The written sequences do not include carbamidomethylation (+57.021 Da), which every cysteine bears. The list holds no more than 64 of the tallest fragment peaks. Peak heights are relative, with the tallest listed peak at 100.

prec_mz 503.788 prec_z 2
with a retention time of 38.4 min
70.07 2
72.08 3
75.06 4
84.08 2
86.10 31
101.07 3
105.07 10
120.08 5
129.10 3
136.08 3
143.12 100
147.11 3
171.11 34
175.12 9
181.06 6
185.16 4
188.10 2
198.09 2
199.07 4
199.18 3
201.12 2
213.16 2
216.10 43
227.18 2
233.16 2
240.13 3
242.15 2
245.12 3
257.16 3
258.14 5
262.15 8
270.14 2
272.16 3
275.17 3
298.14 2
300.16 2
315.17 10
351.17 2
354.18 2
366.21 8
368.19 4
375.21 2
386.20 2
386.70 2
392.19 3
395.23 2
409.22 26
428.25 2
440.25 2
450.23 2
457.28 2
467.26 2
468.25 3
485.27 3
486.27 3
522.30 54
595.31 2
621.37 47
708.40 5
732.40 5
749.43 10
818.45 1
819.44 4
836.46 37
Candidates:
- GISQVIFSR | 99%
Modifications: none | Formula: C45H75N13O13 | Bonds covered: 7 of 8 | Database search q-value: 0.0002 | From protein: Sidoreflexin (PSYICH_LOCUS7714, A0A9P0CYQ5) | Residues whose order the peaks leave open: G1-I2
Explained peaks:
V immonium: 72.08
L/I immonium: 86.10
Q immonium: 101.07
F immonium: 120.08
a2: 143.12
b2: 171.11
y1: 175.12
internal-VI-CO: 185.16
internal-SQ-CO: 188.10
internal-SQ-H2O: 198.09
internal-IS: 201.12
internal-VI: 213.16
internal-SQ: 216.10
b3-H2O: 240.13
y2-NH3: 245.12
b3: 258.14
y2: 262.15
internal-SQV: 315.17
y6-H2O++: 366.21
b4-H2O: 368.19
b4: 386.20
y3-NH3: 392.19
y3: 409.22
internal-ISQV: 428.25
a5: 457.28
b5-H2O: 467.26
b5-NH3: 468.25
b5: 485.27
y4: 522.30
y5: 621.37
y6-NH3: 732.40
y6: 749.43
y7-H2O: 818.45
y7-NH3: 819.44
y7: 836.46

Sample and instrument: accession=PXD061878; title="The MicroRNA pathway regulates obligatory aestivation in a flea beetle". The sample material stems from Psylliodes chrysocephalus. Recorded for this sample: material: whole body, adult females (pool of 4). The peptides result from digestion with trypsin. The fragmentation method was HCD, and the measurements were made on Q Exactive.